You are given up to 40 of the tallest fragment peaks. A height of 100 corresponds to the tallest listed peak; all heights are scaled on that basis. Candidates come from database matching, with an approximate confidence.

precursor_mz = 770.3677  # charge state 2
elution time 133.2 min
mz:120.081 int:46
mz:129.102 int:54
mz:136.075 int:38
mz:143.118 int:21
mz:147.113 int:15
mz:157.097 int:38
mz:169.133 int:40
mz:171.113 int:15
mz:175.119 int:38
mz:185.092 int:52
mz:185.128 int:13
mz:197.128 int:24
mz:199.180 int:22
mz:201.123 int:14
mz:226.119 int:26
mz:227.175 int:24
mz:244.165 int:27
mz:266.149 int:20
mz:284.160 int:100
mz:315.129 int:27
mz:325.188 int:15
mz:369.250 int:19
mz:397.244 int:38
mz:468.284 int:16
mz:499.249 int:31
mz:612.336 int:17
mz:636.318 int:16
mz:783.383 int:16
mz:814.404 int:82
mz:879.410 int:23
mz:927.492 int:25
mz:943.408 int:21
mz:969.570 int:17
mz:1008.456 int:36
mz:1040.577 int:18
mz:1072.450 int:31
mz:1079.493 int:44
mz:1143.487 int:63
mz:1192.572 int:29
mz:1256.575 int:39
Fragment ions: 175.119 [y1] | 636.318 [y5] | 783.383 [y6] | 943.408 [y7] | 1072.450 [y8] | 1143.487 [y9] | 1256.575 [y10] | 185.092 [b2] | 284.160 [b3] | 397.244 [b4] | 468.284 [b5] | 879.410 [y7-64] | 1008.456 [y8-64] | 1079.493 [y9-64] | 1192.572 [y10-64] | 266.149 [b3-18] | 157.097 [a2] | 369.250 [a4] | 169.133 [internal PV-28] | 185.128 [internal LA] | 197.128 [internal PV] | 120.081 [F immonium]
Likeliest peptide: SPVLAEC[Carbamidomethyl]FNLM[Oxidation]SR - 99%
PTMs: carbamidomethylation on C7 and oxidation on M11
Formula: C65H106N18O21S2
Theoretical neutral mass: 1538.7221 Da
Mass error: -0.8 ppm
Share of listed intensity explained: 61%
Cleavages seen: 8 of 12
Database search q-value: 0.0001
Measured neutral mass: 1538.721 Da
Order not shown by the fragments: S1-P2, N9-S12

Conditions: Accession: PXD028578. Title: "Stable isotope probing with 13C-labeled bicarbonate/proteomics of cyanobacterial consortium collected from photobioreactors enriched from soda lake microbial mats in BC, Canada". Sample details: organism: cyanobacterial consortium (Candidatus Phormidium alkaliphilum with heterotrophic bacteria); material: cell pellet; treatment: 13C-bicarbonate (2% 13C); setting: stirred photobioreactor, 16:8 h light:dark. Peptides were generated by digestion with trypsin. Run on Q Exactive, fragmented with HCD.